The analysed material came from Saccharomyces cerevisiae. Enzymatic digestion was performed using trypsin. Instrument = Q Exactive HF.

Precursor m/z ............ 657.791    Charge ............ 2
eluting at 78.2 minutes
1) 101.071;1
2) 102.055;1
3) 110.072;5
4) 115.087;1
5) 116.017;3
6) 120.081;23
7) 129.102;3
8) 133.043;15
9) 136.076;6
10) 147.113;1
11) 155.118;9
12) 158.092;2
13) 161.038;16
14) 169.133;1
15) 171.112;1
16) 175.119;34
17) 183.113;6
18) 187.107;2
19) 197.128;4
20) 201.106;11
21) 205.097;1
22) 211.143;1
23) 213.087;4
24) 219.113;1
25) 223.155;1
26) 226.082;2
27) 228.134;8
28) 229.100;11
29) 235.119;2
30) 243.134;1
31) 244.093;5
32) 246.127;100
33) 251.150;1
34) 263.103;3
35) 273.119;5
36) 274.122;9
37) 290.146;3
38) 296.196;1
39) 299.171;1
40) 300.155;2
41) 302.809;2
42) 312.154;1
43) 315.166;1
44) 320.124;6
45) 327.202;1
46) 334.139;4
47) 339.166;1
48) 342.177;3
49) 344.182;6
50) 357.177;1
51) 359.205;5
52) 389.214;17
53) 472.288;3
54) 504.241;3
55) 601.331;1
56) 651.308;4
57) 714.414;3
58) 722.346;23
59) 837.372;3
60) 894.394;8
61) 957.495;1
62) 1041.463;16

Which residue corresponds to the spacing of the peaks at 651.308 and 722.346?
The distance between the peaks is 71.038, which fits the residue mass of alanine (A), 71.037.

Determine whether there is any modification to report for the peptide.
Yes, as follows: carbamidomethylation on C1.

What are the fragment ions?
175.119 is y1 +R, 290.146 is y2 +D, 389.214 is y3 +V, 504.241 is y4 +D, 651.308 is y5 +F, 722.346 is y6 +A, 837.372 is y7 +D, 894.394 is y8 +G, 1041.463 is y9 +F, 274.122 is b2 +C[Carbamidomethyl]I, 158.092 is y1-NH3, 273.119 is y2-NH3, 133.043 is a1, 246.127 is a2, 205.097 is FG internal, 219.113 is AF internal, 244.093 is GDA internal, 263.103 is FD internal, 320.124 is FGD internal, 334.139 is DAF internal, 120.081 is F immonium

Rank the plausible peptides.
C[Carbamidomethyl]IFGDAFDVDR
Estimated probability: 0.99